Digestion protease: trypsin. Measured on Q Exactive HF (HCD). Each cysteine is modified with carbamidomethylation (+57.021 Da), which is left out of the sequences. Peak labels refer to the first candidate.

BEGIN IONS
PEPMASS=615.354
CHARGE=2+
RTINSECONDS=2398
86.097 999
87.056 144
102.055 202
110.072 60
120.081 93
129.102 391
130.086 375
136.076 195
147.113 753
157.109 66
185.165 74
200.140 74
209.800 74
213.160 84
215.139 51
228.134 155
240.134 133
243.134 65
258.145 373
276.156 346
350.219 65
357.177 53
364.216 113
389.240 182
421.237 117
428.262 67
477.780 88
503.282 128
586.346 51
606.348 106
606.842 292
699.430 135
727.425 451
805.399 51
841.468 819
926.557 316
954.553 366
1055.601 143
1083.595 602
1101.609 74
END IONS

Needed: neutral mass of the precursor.
1228.693 Da [(m/z − 1.00728) × 2].

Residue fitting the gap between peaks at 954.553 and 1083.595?
Observed 129.042, residue mass 129.043, matched to glutamate (E).

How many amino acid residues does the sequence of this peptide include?
The peptide has 10 residues.

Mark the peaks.
147.113  y1+ +K
276.156  y2+ +E
389.240  y3+ +L
503.282  y4+ +N
428.262  b4+
727.425  b6+ +WL
364.216  b6++
841.468  b7+ +N
421.237  b7++
954.553  b8+ +L
477.780  b8++
1083.595  b9+ +E
129.102  y1-H2O+
130.086  y1-NH3+
258.145  y2-H2O+
699.430  a6+
926.557  a8+
1055.601  a9+
606.348  precursor-H2O++
606.842  precursor-NH3++
200.140  int(LN-CO)
215.139  int(LE-CO)
228.134  int(LN)
243.134  int(LE)
357.177  int(NLE)
86.097  Imm-L/I
87.056  Imm-N
102.055  Imm-E

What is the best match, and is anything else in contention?
1. RLASWLNLEK (secure, 99%)